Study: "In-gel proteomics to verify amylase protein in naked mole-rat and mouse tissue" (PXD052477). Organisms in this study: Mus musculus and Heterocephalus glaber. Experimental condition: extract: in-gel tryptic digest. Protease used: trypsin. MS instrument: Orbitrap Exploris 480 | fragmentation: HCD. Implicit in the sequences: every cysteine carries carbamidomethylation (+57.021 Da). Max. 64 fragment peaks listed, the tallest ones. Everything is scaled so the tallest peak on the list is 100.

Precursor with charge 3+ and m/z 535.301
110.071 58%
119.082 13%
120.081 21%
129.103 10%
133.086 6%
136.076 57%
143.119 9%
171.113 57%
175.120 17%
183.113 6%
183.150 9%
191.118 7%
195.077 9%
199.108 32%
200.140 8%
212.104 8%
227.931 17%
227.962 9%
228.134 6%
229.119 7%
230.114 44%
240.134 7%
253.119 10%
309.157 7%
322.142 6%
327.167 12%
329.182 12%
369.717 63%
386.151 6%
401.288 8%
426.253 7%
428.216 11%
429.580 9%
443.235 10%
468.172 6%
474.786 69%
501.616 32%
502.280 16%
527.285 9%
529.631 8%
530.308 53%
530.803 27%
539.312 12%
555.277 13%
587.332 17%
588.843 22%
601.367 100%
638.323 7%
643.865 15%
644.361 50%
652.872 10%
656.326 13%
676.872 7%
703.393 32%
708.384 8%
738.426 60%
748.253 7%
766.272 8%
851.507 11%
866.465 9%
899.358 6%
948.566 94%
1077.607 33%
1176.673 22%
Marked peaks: y1 +R 175.120, y3 +IL 401.288, y5 +AE 601.367, y6 +H 738.426, y6(2+) 369.717, y7 +L 851.507, y7(2+) 426.253, y8 +P 948.566, y8(2+) 474.786, y9 +E 1077.607, y9(2+) 539.312, y10 +V 1176.673, y10(2+) 588.843, y11(2+) +Q 652.872, y12(2+) +T 703.393, y13(3+) +P 501.616, b2 +TP 199.108, b4 +TQ 428.216, b5 +V 527.285, b6 +E 656.326, b8 +PL 866.465, y9-18(2+) 530.308, y11-18(2+) 643.865, y11-17(2+) 644.361, b6-18 638.323, a2 171.113, int QV-28 200.140, int TQ-18 212.104, int QV 228.134, int VE 229.119, int TQ 230.114, int PTQ-18 309.157, int PTQ 327.167, int TQV 329.182, int PTQVE 555.277, imm H 110.071
Possible sequences:
- TPTQVEPLHAEILR - 99%
Mods: none; Formula: C71H118N20O22; Monoisotopic mass: 1602.8730 Da; Matched intensity: 76%